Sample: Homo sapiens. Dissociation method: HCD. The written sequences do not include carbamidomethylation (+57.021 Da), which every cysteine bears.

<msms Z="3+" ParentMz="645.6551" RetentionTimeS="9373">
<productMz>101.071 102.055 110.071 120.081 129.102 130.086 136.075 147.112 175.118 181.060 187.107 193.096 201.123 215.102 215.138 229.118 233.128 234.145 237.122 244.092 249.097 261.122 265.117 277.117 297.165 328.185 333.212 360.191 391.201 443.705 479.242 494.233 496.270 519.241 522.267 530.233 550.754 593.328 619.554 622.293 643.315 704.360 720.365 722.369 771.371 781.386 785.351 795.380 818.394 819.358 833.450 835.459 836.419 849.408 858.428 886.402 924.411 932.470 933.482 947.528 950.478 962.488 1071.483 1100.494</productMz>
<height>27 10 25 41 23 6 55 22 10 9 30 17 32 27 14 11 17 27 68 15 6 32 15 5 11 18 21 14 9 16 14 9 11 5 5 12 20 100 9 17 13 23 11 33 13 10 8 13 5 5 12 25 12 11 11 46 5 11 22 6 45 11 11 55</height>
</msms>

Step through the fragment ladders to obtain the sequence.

The precursor sits at m/z 645.6551 with charge 3+, so the neutral mass is 1933.943 Da.

y-ion ladder, read starting at the C-terminus, from H2O plus a proton (19.018):
y1 147.112: +128.094 = K
y2 234.145: +87.033 = S
y3 333.212: +99.067 = V
y4 496.270: +163.058 = Y
y5 593.328: +97.058 = P
y6 722.369: +129.041 = E
y7 835.459: +113.090 = L/I
y8 950.478: +115.019 = D
Subtracting the last y ion from MH+: 984.47 = an unresolved gap

b series, read from the N-terminus, beginning at a proton (1.007):
b2 265.117: +264.110 = perhaps T + Y (order unknown)
b4 530.233: +265.116 = perhaps H + Q (order unknown)
b5 643.315: +113.082 = L/I
b6 771.371: +128.056 = Q
b7 886.402: +115.031 = D
b9 1100.494: +214.092 = perhaps D + V (order unknown)

b 886.402 plus y 950.478 differs from the neutral mass plus two protons by 99.08 = V

The steps fix [gap 264.110][gap 265.116]LQDVDLEPYVSK, where a mass stands for residues that they leave open. I and L are not distinguished.

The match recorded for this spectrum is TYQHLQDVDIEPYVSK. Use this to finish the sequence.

TY weighs 264.111, for the gap of 264.110.
QH weighs 265.117, for the gap of 265.116.
Whole peptide: calculated 1933.942 Da, measured 1933.943.

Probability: 99%
Peaks accounted for:
101.07: imm. Q
102.06: imm. E
110.07: imm. H
129.10: y1-H2O
130.09: y1-NH3
136.08: imm. Y
147.11: y1
187.11: int VS
201.12: int DI-CO
215.10: int DV
229.12: int DI
233.13: int PY-CO
234.15: y2
237.12: a2
244.09: int QD
261.12: int PY
265.12: b2
297.17: y5^2
328.19: int VDI
333.21: y3
360.19: int PYV
443.71: b7^2
494.23: int HLQD
496.27: y4
530.23: b4
550.75: b9^2
593.33: y5
643.32: b5
704.36: y6-H2O
722.37: y6
771.37: b6
835.46: y7
886.40: b7
932.47: y8-H2O
950.48: y8
1100.49: b9